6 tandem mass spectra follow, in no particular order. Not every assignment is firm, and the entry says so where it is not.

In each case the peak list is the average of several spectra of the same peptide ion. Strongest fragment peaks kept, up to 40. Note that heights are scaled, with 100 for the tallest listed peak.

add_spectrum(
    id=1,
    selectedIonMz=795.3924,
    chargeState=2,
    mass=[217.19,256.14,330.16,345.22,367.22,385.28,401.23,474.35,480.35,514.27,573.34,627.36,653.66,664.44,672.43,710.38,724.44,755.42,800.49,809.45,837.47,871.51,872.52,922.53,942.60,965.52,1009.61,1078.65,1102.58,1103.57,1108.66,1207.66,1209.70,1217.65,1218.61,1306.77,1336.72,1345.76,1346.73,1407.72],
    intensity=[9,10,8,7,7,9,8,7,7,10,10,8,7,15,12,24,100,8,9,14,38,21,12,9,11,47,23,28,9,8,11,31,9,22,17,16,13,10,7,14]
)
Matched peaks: y4+ = 474.35; y5+ = 573.34; y6+ = 672.43; y7+ = 800.49; y7++ = 401.23; y8+ = 871.51; y9+ = 942.60; y10+ = 1102.58; y11+ = 1217.65; y12+ = 1345.76; y12-H2O++ = 664.44; a2+ = 217.19; y8+ 13C = 872.52; y10+ 13C = 1103.57; y11+ 13C = 1218.61; y12+ 13C = 1346.73
Assignment: LMQDC[Carbamidomethyl]AAQVVEGIR, probability 0.99
Formula: C65H112N20O22S2

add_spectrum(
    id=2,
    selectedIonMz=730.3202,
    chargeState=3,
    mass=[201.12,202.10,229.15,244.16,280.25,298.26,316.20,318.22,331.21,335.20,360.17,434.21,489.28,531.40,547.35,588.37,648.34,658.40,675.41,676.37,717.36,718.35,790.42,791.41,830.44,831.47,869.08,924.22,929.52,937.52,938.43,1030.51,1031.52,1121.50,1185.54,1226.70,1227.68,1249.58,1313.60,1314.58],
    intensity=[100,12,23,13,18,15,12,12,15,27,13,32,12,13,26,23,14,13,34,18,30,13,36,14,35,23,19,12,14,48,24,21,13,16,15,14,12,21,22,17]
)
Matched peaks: y2+ = 335.20; y3+ = 434.21; y4+ = 547.35; y5+ = 675.41; y6+ = 790.42; y7+ = 937.52; y9+ = 1185.54; y11+ = 1313.60; b2+ = 229.15; b3+ = 316.20; b6++ = 280.25; y2-NH3+ = 318.22; y5-NH3+ = 658.40; y11-H2O++ = 648.34; b3-H2O+ = 298.26; a2+ = 201.12; y5+ 13C = 676.37; y6+ 13C = 791.41; y7+ 13C = 938.43; y11+ 13C = 1314.58
Assignment: DLSGADMWGATM[Oxidation]FDQLVC[Carbamidomethyl]R, probability 0.60; or DLSGADM[Oxidation]WGATMFDQLVC[Carbamidomethyl]R, probability 0.40
Same sequence; the site is what is uncertain.

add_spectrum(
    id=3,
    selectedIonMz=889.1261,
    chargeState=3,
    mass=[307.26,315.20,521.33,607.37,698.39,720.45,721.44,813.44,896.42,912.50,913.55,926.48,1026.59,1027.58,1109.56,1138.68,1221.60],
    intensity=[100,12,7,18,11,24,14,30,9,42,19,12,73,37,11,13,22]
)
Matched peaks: y9+ = 1026.59; b7+ = 698.39; b8+ = 813.44; b9+ = 912.50; b11+ = 1138.68; b9+ 13C = 913.55; y9+ 13C = 1027.58
Assignment: IVDAQGNDVLIPGTDMPAQYFL[Label:13C(6)]PGK, probability 0.60

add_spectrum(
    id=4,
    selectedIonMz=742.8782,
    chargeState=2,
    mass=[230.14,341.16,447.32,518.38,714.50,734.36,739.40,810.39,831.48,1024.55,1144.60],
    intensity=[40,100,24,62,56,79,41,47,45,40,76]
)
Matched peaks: y4+ = 518.38; y9+ = 1144.60; b3+ = 341.16; p-H2O++ = 734.36
Assignment: Q[Gln->pyro-Glu]TQWQLAQTEIR, probability 0.60

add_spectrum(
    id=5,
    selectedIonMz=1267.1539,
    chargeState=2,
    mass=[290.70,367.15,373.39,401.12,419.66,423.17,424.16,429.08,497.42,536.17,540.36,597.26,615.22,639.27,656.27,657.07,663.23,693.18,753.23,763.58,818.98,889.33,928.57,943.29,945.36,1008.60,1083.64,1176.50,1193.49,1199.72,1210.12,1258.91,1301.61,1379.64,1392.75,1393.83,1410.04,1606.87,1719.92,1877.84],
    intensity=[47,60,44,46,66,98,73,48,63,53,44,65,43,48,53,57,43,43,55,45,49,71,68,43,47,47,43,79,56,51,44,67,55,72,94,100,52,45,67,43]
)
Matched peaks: y3+ = 423.17; y4+ = 536.17; y6+ = 763.58; y10+ = 1176.50; y12+ = 1392.75; y13++ = 753.23; y14+ = 1606.87; y15+ = 1719.92; y16++ = 889.33; y17+ = 1877.84; b4+ = 401.12; b7+ = 656.27; b7-NH3+ = 639.27; p-NH3++ = 1258.91; y12+ 13C = 1393.83
Assignment: QNASGVVTGLTIDTGNNQQVLFTR, probability 0.90
Formula: C107H177N33O38

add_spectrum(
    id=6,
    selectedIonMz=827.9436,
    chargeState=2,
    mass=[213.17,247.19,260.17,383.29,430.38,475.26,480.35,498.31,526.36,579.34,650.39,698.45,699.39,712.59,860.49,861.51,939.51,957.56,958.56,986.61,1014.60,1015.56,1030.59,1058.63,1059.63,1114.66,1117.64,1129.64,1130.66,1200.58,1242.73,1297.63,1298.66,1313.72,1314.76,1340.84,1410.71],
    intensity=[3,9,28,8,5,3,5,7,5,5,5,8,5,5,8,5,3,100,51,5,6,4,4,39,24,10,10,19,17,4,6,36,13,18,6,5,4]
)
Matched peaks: y6+ = 650.39; y8+ = 860.49; y9+ = 957.56; y10+ = 1058.63; y11+ = 1129.64; y12+ = 1242.73; b5+ = 526.36; b7+ = 698.45; y4-NH3+ = 475.26; y9-H2O+ = 939.51; a5+ = 498.31; y8+ 13C = 861.51; y9+ 13C = 958.56; y10+ 13C = 1059.63; y11+ 13C = 1130.66
Assignment: LSDPLATPPLASGPYR, probability 0.90
Formula: C75H119N19O23

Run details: Biological source: Escherichia coli. Fragmentation was done with HCD. Fragment tolerance: 0.5 m/z.